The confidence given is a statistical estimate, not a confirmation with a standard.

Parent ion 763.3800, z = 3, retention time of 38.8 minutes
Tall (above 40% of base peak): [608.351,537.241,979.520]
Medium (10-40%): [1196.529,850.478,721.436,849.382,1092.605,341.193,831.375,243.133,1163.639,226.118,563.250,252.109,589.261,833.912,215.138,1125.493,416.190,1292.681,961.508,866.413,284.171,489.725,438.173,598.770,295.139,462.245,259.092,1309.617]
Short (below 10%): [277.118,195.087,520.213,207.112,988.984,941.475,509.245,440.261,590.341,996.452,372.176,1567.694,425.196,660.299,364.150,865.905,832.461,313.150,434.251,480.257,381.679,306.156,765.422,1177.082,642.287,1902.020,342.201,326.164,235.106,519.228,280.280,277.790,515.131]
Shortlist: {"HNGEVPQSFEALEELPAVGHK": "secure, 99%"}
Modifications: none | Monoisotopic mass: 2287.1233 Da | Mass error: -2.2 ppm | Explained intensity: 87% | Backbone bonds with an ion: 15 of 20 | Protein match: Endonuclease III (nth, A5FH51) | Residues: 101-121
Ions assigned:
284.171,y2
341.193,y3
440.261,y4
608.351,y6
721.436,y7
850.478,y8
979.520,y9
1092.605,y10
1163.639,y11
1292.681,y12
252.109,b2
438.173,b4
537.241,b5
381.679,b7^2
849.382,b8
425.196,b8^2
996.452,b9
1125.493,b10
563.250,b10^2
1196.529,b11
598.770,b11^2
1309.617,b12
1567.694,b14
832.461,y8-H2O
961.508,y9-H2O
519.228,b5-H2O
520.213,b5-NH3
831.375,b8-H2O
416.190,b8-H2O^2
489.725,b9-H2O^2
509.245,a5
195.087,internal GH
207.112,internal SF-CO
215.138,internal LE-CO
226.118,internal PQ
235.106,internal SF
243.133,internal LE
259.092,internal EE
277.118,internal FE
295.139,internal PQS-H2O
313.150,internal PQS
364.150,internal SFE
372.176,internal LEE
462.245,internal PAVGH
589.261,internal PQSFE
660.299,internal PQSFEA

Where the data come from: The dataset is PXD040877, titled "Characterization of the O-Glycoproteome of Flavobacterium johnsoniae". Source species: Flavobacterium johnsoniae UW101. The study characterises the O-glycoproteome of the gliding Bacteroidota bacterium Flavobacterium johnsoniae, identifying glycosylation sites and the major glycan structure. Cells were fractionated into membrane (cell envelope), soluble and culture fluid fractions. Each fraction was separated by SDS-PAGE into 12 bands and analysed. Conditions of this sample: strain: UW101; extract: SDS-PAGE gel bands, trypsin digest. Proteins were proteolysed with trypsin. The instrument in this experiment was Orbitrap Fusion Lumos.